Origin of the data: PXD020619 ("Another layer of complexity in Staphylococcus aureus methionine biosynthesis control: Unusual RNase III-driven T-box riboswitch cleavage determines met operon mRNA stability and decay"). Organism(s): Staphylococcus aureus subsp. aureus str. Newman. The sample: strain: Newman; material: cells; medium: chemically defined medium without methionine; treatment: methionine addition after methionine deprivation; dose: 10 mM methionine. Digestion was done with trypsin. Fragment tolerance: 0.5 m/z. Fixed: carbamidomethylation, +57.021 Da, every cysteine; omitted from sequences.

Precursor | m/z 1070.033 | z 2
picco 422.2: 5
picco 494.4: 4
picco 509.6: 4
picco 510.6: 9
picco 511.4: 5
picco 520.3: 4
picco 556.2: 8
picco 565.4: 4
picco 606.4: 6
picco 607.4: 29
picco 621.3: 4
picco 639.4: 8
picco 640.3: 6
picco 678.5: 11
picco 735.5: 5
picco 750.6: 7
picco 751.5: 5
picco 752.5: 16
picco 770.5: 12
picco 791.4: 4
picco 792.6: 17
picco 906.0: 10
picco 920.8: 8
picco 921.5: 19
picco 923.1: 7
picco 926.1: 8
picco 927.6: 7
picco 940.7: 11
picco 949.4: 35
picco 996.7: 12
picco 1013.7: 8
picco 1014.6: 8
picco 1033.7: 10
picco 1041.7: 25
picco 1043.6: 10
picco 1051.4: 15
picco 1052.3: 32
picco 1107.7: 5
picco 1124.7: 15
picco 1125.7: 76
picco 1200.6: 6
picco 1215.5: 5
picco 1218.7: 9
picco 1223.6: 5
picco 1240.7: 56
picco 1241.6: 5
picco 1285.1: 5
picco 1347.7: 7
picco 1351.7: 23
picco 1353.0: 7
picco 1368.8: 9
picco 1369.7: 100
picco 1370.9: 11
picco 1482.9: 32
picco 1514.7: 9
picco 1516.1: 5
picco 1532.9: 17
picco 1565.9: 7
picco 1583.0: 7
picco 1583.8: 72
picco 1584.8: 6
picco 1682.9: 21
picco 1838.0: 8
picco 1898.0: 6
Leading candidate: IQSQVTIEDGFENAPHAFK(+8.01)
Est. probability: 0.99
Other possibilities: none in contention
Modifications: a heavy SILAC label on K19; Calculated monoisotopic mass: 2138.0524 Da; Cleavages seen: 15 of 18; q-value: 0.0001; Organism: Staphylococcus aureus; Measured neutral mass: 2138.051 Da
Peak annotations:
picco 422.2: 5 <none>
picco 494.4: 4 <none>
picco 509.6: 4 <none>
picco 510.6: 9 <y4>
picco 511.4: 5 <none>
picco 520.3: 4 <none>
picco 556.2: 8 <none>
picco 565.4: 4 <none>
picco 606.4: 6 <none>
picco 607.4: 29 <y5>
picco 621.3: 4 <none>
picco 639.4: 8 <b6-H2O>
picco 640.3: 6 <none>
picco 678.5: 11 <y6>
picco 735.5: 5 <none>
picco 750.6: 7 <none>
picco 751.5: 5 <none>
picco 752.5: 16 <b7-H2O>
picco 770.5: 12 <b7>
picco 791.4: 4 <none>
picco 792.6: 17 <y7>
picco 906.0: 10 <y16++>
picco 920.8: 8 <none>
picco 921.5: 19 <y8>
picco 923.1: 7 <none>
picco 926.1: 8 <none>
picco 927.6: 7 <none>
picco 940.7: 11 <y17-H2O++>
picco 949.4: 35 <y17++>
picco 996.7: 12 <b9-H2O>
picco 1013.7: 8 <y18++>
picco 1014.6: 8 <b9>
picco 1033.7: 10 <none>
picco 1041.7: 25 <none>
picco 1043.6: 10 <a10>
picco 1051.4: 15 <none>
picco 1052.3: 32 <none>
picco 1107.7: 5 <y10-H2O>
picco 1124.7: 15 <none>
picco 1125.7: 76 <y10>
picco 1200.6: 6 <b11-H2O>
picco 1215.5: 5 <none>
picco 1218.7: 9 <b11>
picco 1223.6: 5 <y11-NH3>
picco 1240.7: 56 <y11>
picco 1241.6: 5 <y11 M+1>
picco 1285.1: 5 <none>
picco 1347.7: 7 <b12>
picco 1351.7: 23 <y12-H2O>
picco 1353.0: 7 <none>
picco 1368.8: 9 <none>
picco 1369.7: 100 <y12>
picco 1370.9: 11 <y12 M+1>
picco 1482.9: 32 <y13>
picco 1514.7: 9 <b14-H2O>
picco 1516.1: 5 <none>
picco 1532.9: 17 <b14>
picco 1565.9: 7 <y14-H2O>
picco 1583.0: 7 <none>
picco 1583.8: 72 <y14>
picco 1584.8: 6 <y14 M+1>
picco 1682.9: 21 <y15>
picco 1838.0: 8 <b17>
picco 1898.0: 6 <y17>